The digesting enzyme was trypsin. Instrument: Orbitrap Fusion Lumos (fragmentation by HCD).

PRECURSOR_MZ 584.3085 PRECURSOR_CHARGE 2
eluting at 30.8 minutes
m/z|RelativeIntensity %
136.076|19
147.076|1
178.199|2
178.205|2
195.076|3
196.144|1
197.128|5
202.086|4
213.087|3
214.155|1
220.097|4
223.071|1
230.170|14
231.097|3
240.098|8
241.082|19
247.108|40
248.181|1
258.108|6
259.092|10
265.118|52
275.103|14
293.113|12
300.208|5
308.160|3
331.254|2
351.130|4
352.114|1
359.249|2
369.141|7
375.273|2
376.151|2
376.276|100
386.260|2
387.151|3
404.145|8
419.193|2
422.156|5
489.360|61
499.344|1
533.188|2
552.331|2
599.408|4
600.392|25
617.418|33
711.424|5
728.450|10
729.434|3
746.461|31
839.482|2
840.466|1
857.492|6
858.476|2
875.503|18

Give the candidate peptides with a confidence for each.
#1 EYEEQIK(+229.16) (confidence 0.95)

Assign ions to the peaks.
* 136.076 = imm Y
* 230.170 = cleaved tag
* 231.097 = internal EE-CO
* 240.098 = internal EQ-H2O
* 241.082 = internal EE-H2O
* 258.108 = internal EQ
* 259.092 = internal EE
* 265.118 = a2
* 275.103 = b2-H2O
* 293.113 = b2
* 359.249 = y1-NH3
* 369.141 = internal EEQ-H2O
* 376.276 = y1
* 387.151 = internal EEQ
* 404.145 = b3-H2O
* 422.156 = b3
* 489.360 = y2
* 533.188 = b4-H2O
* 599.408 = y3-H2O
* 600.392 = y3-NH3
* 617.418 = y3
* 728.450 = y4-H2O
* 729.434 = y4-NH3
* 746.461 = y4
* 857.492 = y5-H2O
* 858.476 = y5-NH3
* 875.503 = y5

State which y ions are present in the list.
y1, y2, y3, y4 and y5.

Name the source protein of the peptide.
GTPase IMAP family member 4 (Gimap4, Q99JY3), residues 258 to 264; number of other genes with the same peptide: 1.

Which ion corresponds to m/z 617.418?
Identity of m/z 617.418: y3 - the last 3 residues (QIK), charge 1+.

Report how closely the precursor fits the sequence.
Computed m/z 584.3084, giving +0.2 ppm error.